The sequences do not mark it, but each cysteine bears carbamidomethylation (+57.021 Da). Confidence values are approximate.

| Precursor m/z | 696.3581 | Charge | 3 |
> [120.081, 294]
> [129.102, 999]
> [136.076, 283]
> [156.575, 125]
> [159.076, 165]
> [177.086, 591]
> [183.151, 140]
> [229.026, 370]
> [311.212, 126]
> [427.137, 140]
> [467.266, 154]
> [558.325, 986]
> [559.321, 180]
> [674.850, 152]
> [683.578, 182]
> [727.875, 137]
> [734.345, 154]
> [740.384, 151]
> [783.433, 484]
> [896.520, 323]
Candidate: KSATAVPAGLGATEQTQEGLTG (0.60) / another sequence or form (0.40)
Measured neutral mass: 2086.052 Da
Annotated peaks:
> [120.081, 294] unknown
> [129.102, 999] unknown
> [136.076, 283] unknown
> [156.575, 125] unknown
> [159.076, 165] y2-H2O
> [177.086, 591] y2
> [183.151, 140] unknown
> [229.026, 370] unknown
> [311.212, 126] unknown
> [427.137, 140] unknown
> [467.266, 154] unknown
> [558.325, 986] b6
> [559.321, 180] unknown
> [674.850, 152] unknown
> [683.578, 182] unknown
> [727.875, 137] unknown
> [734.345, 154] unknown
> [740.384, 151] unknown
> [783.433, 484] b9
> [896.520, 323] b10

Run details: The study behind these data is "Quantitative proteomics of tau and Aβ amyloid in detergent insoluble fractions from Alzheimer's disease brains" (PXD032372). Sample organism: Homo sapiens. Peptides were generated by digestion with Lys-N. The instrument was Orbitrap Eclipse, and the fragmentation method was HCD.